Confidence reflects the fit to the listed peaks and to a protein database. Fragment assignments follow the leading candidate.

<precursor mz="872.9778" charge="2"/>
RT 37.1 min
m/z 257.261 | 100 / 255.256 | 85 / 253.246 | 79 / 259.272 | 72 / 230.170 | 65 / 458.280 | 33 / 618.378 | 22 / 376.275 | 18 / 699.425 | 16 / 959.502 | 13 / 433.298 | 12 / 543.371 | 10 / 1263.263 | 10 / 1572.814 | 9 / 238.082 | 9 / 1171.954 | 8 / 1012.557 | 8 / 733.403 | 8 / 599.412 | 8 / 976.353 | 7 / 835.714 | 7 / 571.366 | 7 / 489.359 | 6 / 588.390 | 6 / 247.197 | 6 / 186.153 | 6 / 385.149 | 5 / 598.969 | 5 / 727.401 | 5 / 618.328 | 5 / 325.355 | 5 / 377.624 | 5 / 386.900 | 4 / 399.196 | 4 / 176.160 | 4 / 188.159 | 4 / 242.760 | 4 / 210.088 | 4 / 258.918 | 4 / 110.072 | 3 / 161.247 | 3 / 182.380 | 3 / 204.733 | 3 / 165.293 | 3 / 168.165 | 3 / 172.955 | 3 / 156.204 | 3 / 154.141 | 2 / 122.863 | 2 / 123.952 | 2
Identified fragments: cleaved tag = 230.17, b1 = 458.28, y4 = 618.38, y1 = 376.28, b3 = 699.43, y7 = 959.50, y2 = 433.30, a2 = 543.37, b6 = 1012.56, y5 = 733.40, b2 = 571.37
Potential peptides:
1. (+229.16)-K(+100.02)LQSPEDGQGK(+229.16): very likely
PTMs: a TMT 6/10/11-plex tag on the N-terminus, succinylation on K1 and a TMT 6/10/11-plex tag on K11
Elemental formula: C69[13C]8H127N17[15N]2O26
Calculated monoisotopic mass: 1743.9409 Da
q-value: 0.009
Organism: Pisum sativum
Order not fixed by the main ion series: P5-E6, G8-Q9

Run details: The sample analysed here came from Lathyrus oleraceus subsp. oleraceus. Sample conditions: material: seed protein isolate. Protein digestion was performed with trypsin. For these measurements the instrument was Q Exactive.